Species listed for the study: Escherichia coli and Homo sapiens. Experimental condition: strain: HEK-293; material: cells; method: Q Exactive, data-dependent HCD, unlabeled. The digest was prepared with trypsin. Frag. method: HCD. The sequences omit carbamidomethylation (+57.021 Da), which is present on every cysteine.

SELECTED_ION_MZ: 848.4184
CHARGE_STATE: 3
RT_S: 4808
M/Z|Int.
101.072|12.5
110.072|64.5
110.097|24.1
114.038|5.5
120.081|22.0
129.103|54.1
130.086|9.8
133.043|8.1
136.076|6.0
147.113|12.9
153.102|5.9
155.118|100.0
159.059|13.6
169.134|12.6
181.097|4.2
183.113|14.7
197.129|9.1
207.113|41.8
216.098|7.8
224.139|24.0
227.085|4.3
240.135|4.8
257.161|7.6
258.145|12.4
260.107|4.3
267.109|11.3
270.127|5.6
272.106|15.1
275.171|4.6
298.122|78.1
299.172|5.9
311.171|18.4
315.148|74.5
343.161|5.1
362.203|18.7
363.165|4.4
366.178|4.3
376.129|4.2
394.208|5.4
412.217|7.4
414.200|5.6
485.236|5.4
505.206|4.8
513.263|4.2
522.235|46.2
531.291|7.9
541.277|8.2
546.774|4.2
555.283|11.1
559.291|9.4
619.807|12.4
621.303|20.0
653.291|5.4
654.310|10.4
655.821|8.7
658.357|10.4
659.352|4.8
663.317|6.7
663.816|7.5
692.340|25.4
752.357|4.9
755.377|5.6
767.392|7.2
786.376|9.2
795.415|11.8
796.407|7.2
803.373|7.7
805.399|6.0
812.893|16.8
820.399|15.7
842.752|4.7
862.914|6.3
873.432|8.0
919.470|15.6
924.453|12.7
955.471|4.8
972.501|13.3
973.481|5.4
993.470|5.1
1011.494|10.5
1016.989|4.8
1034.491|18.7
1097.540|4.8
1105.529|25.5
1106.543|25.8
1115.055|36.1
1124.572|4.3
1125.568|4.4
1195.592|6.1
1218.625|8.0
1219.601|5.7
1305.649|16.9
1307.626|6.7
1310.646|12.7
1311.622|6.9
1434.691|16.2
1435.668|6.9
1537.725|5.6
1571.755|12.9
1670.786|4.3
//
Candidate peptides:
1. [+26.0157]-CKPVNTFVHESLADVQAVCSQK, probability 85%
2. anything else, probability 15%
Bonds covered: 17 of 21
Measured neutral mass: 2542.233 Da
Residues whose order the peaks leave open: C1-K2, P3-V4, N5-F7
Assigned peaks: 298.122 [b2-NH3]; 315.148 [b2]; 110.072 [imm H]; 129.103 [y1-H2O]; 522.235 [y4]; 1115.055 [y20++]; 1106.543 [y20-NH3++]; 1105.529 [y10]; 692.340 [y6]; 120.081 [imm F]; 621.303 [y5]; 362.203 [y3]; 1034.491 [y9]; 311.171 [int PVN]; 1305.649 [y12]; 812.893 [b14++]; 1434.691 [y13]; 820.399 [y7]; 919.470 [y8]; 159.059 [a1]; 972.501 [b8]; 1571.755 [y14]; 147.113 [y1]; 169.134 [int PV-CO]; 101.072 [imm Q]; 619.807 [b10++]; 258.145 [y2-NH3]; 267.109 [int HE]; 555.283 [b9++]; 654.310 [b11-H2O++]; 658.357 [int PVNTFV]; 130.086 [y1-NH3]; 559.291 [int PVNTF]; 786.376 [y14++]; 197.129 [int PV]; 133.043 [imm C(cam)]; 1218.625 [y11]; 873.432 [b7]; 216.098 [int NT]; 803.373 [y7-NH3]; 257.161 [y2-H2O]; 663.816 [b11++ 13C]; 412.217 [int PVNT]; 1307.626 [b11-H2O]; 663.317 [b11++]; 299.172 [int VQA]; 414.200 [int ADVQ]; 755.377 [b13++]; 343.161 [int DVQ]; 505.206 [y4-NH3]; 955.471 [b8-NH3]; 1016.989 [y18++]; 842.752 [p-NH3+++]; 275.171 [y2]; 363.165 [int NTF]; 260.107 [int VC]; 366.178 [int VHE]; 546.774 [b9-NH3++]; 376.129 [int CSQ]